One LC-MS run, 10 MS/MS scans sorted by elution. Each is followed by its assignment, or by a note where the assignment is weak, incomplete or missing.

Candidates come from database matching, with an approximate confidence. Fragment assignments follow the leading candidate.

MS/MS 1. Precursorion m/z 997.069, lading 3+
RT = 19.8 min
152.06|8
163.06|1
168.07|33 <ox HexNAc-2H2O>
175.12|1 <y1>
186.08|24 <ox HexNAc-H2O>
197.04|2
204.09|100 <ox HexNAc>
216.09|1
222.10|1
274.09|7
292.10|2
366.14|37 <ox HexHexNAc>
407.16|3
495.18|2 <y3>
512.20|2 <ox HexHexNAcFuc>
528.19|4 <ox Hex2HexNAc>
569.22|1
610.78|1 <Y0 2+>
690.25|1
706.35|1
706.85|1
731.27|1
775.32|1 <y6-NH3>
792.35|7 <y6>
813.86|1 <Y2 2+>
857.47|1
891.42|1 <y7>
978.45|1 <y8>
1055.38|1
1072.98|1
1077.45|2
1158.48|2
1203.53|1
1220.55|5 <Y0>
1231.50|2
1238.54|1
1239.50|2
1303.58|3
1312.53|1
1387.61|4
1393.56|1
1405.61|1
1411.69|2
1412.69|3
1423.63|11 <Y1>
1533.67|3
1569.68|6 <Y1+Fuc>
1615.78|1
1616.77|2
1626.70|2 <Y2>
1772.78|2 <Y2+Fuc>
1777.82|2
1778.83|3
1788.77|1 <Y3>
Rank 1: NQSVPLSC(cam)C(cam)R with an N-glycan of about 1769 Da, composition not settled - good

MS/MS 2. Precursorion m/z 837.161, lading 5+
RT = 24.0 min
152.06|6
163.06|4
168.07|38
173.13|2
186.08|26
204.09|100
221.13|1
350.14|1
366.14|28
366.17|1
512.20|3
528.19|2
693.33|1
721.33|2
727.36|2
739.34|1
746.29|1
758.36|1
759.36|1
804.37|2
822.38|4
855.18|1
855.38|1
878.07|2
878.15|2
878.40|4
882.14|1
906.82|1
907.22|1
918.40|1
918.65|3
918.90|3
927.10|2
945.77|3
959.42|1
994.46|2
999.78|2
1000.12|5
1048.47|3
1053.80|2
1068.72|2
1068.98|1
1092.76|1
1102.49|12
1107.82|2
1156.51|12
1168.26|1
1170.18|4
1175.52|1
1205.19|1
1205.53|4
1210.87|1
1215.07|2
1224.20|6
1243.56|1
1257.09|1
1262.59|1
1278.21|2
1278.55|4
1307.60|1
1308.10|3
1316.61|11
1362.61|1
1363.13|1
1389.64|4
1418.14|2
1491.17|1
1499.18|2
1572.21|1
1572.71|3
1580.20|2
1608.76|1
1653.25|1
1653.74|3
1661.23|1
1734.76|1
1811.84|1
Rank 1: no reliable match

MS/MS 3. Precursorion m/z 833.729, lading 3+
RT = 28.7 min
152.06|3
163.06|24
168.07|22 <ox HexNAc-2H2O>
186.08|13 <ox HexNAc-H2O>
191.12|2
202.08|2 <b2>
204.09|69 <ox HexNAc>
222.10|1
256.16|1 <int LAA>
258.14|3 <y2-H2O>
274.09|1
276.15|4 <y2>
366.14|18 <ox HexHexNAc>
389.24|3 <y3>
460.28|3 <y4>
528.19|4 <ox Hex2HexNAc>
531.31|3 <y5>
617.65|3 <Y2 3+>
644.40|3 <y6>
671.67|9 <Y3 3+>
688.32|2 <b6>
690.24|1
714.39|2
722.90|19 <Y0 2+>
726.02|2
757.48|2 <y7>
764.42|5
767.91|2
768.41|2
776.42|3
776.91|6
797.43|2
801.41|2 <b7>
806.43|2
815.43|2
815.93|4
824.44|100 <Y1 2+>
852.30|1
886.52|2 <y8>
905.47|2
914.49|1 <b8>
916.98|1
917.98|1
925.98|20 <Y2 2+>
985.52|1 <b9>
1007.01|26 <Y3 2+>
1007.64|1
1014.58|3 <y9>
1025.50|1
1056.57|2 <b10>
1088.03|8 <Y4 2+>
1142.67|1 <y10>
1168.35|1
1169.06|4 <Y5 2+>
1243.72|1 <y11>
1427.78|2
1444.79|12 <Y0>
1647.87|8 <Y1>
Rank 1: N(HexNAc2Hex4)STKQEILAALEK - good
Molecular formula: C102H175N19O52 | Monoisotopic mass: 2498.1634 Da | Bond coverage: 10 of 12

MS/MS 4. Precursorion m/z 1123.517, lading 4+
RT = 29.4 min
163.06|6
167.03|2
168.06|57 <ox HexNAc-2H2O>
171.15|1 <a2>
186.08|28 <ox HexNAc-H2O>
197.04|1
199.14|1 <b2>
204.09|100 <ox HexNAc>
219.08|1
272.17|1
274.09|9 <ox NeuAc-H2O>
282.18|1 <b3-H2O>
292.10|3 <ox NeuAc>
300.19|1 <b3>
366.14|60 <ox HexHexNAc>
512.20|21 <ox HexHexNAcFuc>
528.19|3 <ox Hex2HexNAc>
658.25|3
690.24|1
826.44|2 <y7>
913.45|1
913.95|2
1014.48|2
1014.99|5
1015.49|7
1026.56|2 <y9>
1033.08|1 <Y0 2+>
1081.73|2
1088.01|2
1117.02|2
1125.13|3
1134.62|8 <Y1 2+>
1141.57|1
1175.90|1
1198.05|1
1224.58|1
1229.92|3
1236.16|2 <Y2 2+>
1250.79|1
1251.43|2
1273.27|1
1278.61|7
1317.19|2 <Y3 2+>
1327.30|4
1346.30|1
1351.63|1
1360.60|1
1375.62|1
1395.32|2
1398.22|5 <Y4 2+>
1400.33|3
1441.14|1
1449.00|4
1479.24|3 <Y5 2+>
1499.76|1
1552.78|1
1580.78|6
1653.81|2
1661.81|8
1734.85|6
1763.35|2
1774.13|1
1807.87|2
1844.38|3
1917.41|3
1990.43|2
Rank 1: VVTVAALGTN(HexNAc5Hex6Fuc1NeuAc1)ISIHKDEIGK as its M+1 isotope - good
Molecular formula: C184H309N31O96 | Monoisotopic mass: 4489.0250 Da | Bond coverage: 4 of 19

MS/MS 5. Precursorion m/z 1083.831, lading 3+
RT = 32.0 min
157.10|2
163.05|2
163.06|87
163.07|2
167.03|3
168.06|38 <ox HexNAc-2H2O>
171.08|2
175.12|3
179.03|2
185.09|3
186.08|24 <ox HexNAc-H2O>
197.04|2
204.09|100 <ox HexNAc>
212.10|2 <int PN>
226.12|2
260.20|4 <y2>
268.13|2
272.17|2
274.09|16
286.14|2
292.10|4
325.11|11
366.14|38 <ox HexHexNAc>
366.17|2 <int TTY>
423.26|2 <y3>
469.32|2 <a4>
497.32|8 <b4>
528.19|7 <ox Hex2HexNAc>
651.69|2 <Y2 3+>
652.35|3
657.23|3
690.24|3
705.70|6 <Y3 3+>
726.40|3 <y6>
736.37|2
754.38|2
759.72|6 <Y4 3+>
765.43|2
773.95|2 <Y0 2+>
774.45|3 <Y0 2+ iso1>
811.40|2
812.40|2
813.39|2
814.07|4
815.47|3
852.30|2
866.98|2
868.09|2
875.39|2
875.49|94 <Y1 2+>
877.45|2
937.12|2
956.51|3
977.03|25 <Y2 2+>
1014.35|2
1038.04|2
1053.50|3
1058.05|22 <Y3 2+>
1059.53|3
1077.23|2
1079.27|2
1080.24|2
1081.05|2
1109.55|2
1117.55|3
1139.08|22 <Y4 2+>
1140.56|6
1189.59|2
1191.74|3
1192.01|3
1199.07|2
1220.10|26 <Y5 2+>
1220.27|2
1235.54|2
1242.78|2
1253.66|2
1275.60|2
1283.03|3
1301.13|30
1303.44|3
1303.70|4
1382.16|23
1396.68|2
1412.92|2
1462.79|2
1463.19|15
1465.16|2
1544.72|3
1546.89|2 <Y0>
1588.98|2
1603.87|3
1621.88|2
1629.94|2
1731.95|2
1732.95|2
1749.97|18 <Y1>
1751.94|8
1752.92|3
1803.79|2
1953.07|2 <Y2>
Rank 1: RNILPNITTTYLK carrying about 1703 Da of N-glycan of unsettled composition - good

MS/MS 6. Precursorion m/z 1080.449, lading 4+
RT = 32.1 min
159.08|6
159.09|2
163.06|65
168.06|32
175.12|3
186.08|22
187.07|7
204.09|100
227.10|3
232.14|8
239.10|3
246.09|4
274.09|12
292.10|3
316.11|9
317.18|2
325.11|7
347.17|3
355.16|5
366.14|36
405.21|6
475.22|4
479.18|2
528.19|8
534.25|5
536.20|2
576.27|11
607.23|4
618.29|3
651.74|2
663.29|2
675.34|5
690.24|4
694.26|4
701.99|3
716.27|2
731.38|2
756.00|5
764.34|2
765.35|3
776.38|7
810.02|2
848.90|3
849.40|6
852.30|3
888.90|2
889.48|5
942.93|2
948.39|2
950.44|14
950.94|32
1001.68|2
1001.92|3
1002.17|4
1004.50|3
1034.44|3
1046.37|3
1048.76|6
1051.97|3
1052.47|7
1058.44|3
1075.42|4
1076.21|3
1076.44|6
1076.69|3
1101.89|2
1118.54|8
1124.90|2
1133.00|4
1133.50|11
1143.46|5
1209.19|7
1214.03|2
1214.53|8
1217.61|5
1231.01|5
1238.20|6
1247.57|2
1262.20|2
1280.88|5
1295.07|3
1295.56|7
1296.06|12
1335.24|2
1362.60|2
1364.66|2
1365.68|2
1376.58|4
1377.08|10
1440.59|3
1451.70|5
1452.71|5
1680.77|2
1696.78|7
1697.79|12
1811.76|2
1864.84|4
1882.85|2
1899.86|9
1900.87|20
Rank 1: unknown

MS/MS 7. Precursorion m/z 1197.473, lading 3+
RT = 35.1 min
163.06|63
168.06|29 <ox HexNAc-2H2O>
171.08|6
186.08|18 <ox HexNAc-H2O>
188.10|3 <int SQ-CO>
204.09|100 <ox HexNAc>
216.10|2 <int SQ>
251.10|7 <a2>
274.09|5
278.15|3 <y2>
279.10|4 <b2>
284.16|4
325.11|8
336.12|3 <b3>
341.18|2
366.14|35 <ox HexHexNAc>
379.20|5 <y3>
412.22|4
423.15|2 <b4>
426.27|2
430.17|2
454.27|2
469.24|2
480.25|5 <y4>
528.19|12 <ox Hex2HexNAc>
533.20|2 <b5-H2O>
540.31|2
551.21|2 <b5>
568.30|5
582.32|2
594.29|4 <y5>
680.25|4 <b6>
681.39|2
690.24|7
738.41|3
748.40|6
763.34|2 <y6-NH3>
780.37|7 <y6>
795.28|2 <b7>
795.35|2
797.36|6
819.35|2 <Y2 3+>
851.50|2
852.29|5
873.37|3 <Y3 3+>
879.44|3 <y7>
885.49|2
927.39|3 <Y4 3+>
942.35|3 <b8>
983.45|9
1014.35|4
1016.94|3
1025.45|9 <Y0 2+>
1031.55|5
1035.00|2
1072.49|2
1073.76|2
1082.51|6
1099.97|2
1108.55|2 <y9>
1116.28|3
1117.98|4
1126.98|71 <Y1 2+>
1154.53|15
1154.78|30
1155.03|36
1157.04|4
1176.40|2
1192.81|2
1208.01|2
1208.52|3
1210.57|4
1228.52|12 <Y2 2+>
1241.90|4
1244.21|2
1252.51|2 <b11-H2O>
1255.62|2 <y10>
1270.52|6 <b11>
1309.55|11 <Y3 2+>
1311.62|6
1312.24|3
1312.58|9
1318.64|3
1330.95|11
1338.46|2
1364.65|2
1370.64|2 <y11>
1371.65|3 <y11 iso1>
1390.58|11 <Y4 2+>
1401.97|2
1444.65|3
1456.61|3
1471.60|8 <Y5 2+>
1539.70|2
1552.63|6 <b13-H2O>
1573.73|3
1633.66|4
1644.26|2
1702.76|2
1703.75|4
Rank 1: DYGSQEDFTQVWN(HexNAc2Hex7)TTMK - good
Molecular formula: C147H224N24O77S | Monoisotopic mass: 3589.4071 Da | Bond coverage: 13 of 16

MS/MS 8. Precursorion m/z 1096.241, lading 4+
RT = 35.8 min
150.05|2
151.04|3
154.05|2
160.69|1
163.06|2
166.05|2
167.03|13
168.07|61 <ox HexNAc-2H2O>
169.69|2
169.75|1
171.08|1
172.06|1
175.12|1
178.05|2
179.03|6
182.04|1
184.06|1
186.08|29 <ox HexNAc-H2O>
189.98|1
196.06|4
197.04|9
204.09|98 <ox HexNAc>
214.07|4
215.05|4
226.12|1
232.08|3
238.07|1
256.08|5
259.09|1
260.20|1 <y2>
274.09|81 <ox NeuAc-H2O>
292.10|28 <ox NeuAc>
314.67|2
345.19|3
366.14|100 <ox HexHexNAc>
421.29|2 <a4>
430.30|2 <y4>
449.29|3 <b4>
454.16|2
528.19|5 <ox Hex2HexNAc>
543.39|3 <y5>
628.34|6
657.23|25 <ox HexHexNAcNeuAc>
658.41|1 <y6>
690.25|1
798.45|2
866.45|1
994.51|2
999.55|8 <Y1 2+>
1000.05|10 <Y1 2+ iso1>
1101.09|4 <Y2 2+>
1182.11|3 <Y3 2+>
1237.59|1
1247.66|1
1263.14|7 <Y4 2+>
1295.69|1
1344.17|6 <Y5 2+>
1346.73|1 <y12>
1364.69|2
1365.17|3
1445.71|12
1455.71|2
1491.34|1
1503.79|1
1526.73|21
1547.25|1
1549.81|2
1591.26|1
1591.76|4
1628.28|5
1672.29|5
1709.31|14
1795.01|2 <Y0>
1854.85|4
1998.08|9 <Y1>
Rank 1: VVLHPNYSQVDIGLIK plus an N-glycan near 2587 Da; its composition is open - good

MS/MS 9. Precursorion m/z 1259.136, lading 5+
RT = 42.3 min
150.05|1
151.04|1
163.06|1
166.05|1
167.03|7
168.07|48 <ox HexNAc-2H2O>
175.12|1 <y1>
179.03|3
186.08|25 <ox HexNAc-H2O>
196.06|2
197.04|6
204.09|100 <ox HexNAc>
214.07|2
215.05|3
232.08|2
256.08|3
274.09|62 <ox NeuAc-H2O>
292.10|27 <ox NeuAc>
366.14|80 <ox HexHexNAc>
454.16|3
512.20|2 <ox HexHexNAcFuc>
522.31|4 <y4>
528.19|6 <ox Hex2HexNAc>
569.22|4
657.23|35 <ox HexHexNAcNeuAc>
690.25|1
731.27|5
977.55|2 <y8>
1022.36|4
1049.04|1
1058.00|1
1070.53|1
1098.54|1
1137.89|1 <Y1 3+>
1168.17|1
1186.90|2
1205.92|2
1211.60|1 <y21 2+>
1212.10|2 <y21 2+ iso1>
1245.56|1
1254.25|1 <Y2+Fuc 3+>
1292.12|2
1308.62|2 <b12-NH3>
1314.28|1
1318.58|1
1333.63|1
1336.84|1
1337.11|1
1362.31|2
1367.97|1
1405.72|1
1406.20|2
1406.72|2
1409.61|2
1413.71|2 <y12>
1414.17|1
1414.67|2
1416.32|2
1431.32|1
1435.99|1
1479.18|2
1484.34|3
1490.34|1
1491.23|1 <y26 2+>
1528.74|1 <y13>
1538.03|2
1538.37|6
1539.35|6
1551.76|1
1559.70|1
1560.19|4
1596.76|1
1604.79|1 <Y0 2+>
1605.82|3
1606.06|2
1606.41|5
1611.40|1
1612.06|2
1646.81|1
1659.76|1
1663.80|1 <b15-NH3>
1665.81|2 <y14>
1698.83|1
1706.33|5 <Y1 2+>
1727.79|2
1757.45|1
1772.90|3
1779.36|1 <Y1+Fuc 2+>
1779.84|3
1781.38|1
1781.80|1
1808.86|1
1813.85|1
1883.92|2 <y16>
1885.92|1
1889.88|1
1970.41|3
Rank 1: IN(HexNAc6Hex7Fuc1NeuAc2)GTQIC(cam)PNDLVAFHDFSSDLENVPHLR as its M+2 isotope - good
Molecular formula: C258H406N48O130S | Monoisotopic mass: 6288.6355 Da | Bond coverage: 9 of 27

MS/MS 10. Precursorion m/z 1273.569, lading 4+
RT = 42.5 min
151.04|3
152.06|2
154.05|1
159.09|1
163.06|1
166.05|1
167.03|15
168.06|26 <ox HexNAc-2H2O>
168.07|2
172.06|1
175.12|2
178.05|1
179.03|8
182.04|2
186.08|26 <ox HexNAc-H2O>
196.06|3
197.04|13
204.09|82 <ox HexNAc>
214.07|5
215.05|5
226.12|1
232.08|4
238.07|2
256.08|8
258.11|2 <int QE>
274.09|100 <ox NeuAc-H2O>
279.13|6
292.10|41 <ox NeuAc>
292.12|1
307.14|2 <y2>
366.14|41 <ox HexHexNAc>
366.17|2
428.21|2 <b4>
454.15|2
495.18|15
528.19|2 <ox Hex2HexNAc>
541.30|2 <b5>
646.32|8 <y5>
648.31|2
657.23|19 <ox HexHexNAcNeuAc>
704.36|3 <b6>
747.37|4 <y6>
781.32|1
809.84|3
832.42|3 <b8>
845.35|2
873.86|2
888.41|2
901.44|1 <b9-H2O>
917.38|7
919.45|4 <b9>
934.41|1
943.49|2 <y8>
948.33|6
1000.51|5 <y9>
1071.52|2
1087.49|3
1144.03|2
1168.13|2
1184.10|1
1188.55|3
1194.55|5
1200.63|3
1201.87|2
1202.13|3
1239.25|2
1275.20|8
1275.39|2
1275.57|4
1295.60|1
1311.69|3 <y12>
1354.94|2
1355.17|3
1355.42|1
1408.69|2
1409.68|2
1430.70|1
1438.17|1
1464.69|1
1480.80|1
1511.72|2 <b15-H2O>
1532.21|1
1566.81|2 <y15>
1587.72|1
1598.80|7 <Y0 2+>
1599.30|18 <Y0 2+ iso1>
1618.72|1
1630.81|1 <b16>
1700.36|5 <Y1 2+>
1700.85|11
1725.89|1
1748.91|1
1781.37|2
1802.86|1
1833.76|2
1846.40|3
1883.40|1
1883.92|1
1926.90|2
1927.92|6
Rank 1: GIQELYGASPDIDLGTGPTPTLGPVTPEIC(cam)K with O-linked sugar of composition HexNAc2Hex2NeuAc4 (+1894.646 Da); the site is not settled - good

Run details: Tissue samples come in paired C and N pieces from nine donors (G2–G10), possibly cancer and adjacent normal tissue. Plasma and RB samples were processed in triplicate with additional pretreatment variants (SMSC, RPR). The digest was prepared with trypsin. Peptides were fragmented with HCD.